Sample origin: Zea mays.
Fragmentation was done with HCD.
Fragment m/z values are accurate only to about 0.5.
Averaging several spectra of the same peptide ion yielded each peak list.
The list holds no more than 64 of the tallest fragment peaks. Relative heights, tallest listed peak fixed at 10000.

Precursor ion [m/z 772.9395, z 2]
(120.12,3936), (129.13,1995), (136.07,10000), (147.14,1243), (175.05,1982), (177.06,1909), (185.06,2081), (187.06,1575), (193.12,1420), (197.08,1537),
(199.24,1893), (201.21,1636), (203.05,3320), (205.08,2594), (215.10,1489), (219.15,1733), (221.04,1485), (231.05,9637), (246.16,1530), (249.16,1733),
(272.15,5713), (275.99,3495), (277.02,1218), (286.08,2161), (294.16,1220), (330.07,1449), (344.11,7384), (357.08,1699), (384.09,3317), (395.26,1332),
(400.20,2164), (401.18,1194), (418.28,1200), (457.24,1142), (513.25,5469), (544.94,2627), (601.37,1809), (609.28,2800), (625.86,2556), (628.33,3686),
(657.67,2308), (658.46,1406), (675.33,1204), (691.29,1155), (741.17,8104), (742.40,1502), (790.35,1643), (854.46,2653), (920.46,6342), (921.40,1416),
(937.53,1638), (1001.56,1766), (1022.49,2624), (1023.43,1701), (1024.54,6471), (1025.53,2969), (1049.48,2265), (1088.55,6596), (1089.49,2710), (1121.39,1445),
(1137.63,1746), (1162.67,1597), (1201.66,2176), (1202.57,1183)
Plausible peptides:
* TELISM[Oxidation]LLDLKPR [firm, 99%]
Calculated mass: 1543.8644 Da; Bonds covered: 10 of 12; Order not shown by the fragments: T1-E2
Assignments:
231.05: b2
344.11: b3
1088.55: y9
272.15: y2
513.25: y4
628.33: y5
203.05: a2
1089.49: y9 isotope
854.46: y7
544.94: y9++
1201.66: y10
400.20: y3
175.05: y1
601.37: y10++
1001.56: y8
1202.57: y10 isotope
691.29: b6
457.24: b4